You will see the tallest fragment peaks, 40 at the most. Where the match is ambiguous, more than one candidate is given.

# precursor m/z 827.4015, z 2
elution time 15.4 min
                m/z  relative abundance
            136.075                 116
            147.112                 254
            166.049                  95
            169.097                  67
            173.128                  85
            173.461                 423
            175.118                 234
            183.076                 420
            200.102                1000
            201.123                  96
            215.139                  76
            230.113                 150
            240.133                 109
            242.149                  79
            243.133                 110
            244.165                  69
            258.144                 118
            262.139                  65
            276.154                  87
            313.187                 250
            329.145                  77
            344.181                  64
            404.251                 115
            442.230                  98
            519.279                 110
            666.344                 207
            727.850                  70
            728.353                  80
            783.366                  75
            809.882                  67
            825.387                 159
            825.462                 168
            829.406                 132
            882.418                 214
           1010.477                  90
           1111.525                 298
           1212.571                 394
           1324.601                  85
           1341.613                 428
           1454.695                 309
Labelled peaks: 147.112 [y1 +K] | 276.154 [y2 +E] | 404.251 [y3 +K] | 519.279 [y4 +D] | 666.344 [y5 +F] | 882.418 [y7 +SE] | 1010.477 [y8 +Q] | 1111.525 [y9 +T] | 1212.571 [y10 +T] | 1341.613 [y11 +E] | 1454.695 [y12 +I] | 727.850 [y12++] | 200.102 [b2 +AQ] | 313.187 [b3 +I] | 442.230 [b4 +E] | 258.144 [y2-H2O] | 783.366 [y13-NH3++] | 183.076 [b2-NH3] | 215.139 [int IE-CO] | 230.113 [int TQ] | 242.149 [int QI] | 243.133 [int IE] | 344.181 [int IET] | 728.353 [y12++ isotope]
Possible identities:
* AQIETTQSEFDKEK: 0.99
Calculated mass: 1652.7893 Da | Precursor error: -0.5 ppm | Intensity explained: 71% | Measured neutral mass: 1652.788 Da | Stretches of unproven order: A1-Q2, S8-E9

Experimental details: Digested with trypsin. The fragmentation method was HCD, and the measurements were made on Orbitrap Fusion.